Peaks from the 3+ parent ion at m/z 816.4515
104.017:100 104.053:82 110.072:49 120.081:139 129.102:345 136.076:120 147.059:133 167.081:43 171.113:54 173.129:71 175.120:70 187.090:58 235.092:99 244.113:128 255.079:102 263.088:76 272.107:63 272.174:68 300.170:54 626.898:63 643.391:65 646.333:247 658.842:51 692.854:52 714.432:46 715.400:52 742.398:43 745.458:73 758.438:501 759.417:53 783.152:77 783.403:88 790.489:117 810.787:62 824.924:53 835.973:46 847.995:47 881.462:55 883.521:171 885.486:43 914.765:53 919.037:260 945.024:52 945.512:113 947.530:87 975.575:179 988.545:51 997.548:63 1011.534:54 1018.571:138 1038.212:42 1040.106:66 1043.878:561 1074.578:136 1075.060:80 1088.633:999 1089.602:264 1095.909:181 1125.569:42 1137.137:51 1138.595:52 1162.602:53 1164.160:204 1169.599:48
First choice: C(+71.04)PPELAADLVDRGIVLAGGGALLR
Confidence: weak, 40%
Competing matches: none
Neutral mass: 2446.333 Da
Annotated peaks: 147.059 (a1), 175.120 (y1), 244.113 (a2), 272.107 (b2), 626.898 (y13 2+), 643.391 (y7), 714.432 (y8), 758.438 (y23 3+), 790.489 (y16 2+), 810.787 (prec-NH3 3+), 847.995 (y17 2+), 883.521 (y18 2+), 919.037 (y19 2+), 975.575 (y20 2+), 1040.106 (y21 2+), 1088.633 (y22 2+), 1137.137 (b23 2+)

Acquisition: Taxonomy: Akkermansia muciniphila ATCC BAA-835. Experimental condition: strain: MucT (ATCC BAA-835); material: cells; medium: basal medium; treatment: vehicle control; time: 21 h. The sample was digested using trypsin. Spectra from Orbitrap Exploris 480, fragmentation method HCD.